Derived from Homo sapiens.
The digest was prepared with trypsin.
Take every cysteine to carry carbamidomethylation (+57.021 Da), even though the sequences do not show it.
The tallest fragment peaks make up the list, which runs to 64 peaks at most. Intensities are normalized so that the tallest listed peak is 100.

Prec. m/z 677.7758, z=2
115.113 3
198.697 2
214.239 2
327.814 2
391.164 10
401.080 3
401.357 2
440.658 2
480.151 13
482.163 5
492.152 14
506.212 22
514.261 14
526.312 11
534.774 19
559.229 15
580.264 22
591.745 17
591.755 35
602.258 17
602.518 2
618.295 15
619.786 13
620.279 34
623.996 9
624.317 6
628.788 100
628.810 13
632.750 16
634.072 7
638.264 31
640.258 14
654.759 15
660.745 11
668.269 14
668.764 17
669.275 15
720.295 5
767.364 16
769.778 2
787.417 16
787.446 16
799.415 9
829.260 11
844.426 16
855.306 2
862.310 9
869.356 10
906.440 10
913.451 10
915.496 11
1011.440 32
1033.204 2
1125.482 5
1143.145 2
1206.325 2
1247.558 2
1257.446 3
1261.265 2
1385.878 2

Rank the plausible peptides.
GDGNS[Phospho]GFNEHLK
How sure: secure

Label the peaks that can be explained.
787.42 -> y(6), 1011.44 -> y(8), 1125.48 -> y(9), 591.76 -> y(10)(2+), 829.26 -> b(8), 913.45 -> y(8)-98, 514.26 -> y(9)-98(2+), 640.26 -> y(11)-18(2+), 628.79 -> prec-98(2+), 669.28 -> prec-17(2+), 391.16 -> int FNE